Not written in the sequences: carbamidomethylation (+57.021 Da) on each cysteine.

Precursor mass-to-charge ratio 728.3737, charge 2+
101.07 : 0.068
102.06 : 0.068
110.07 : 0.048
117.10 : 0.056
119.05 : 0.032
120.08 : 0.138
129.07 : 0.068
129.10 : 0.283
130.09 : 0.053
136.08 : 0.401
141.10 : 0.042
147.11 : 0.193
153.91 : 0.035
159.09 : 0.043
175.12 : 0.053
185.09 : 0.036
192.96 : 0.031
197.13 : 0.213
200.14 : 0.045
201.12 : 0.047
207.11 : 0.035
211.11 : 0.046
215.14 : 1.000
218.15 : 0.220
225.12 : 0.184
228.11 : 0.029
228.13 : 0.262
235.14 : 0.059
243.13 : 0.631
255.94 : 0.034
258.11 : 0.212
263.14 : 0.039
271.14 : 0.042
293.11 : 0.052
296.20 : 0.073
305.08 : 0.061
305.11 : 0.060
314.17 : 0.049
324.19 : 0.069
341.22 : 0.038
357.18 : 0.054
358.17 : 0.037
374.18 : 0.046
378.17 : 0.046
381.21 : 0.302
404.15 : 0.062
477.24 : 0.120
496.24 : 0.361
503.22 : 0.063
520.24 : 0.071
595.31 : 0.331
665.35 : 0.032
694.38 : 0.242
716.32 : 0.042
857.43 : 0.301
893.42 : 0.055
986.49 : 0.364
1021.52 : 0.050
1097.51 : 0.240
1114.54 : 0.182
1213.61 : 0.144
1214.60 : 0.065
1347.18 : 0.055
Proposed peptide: ELVQEYVVDYAK
P(correct): 99%
Modifications: none
Calculated mass: 1454.7293 Da
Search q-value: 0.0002
Source protein: Thiol-specific monooxygenase (SMACR_02604, A0A8S9A3D5)
Location: 146-157
Organism: Sordaria macrospora
Observed mass: 1454.733 Da
Assigned peaks: Q immonium (101.07); a1 (102.06); y1-H2O (129.10); y1-NH3 (130.09); Y immonium (136.08); y1 (147.11); y2-H2O (200.14); y2-NH3 (201.12); a2 (215.14); y2 (218.15); b2-H2O (225.12); internal VQ (228.13); internal YV-CO (235.14); b2 (243.13); internal QE (258.11); internal YV (263.14); internal EY (293.11); internal VVD (314.17); b3-H2O (324.19); internal LVQ (341.22); internal VQE (357.18); internal VDY (378.17); y3 (381.21); internal YVVD (477.24); y4 (496.24); y5 (595.31); y6 (694.38); y7 (857.43); y8 (986.49); y9-NH3 (1097.51); y9 (1114.54); y10 (1213.61)

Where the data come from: Sample origin: Sordaria macrospora. Recorded for this sample: genotype: wild type; medium: SWG medium. The protein sample was treated with trypsin for digestion. Setup: Q Exactive HF, HCD.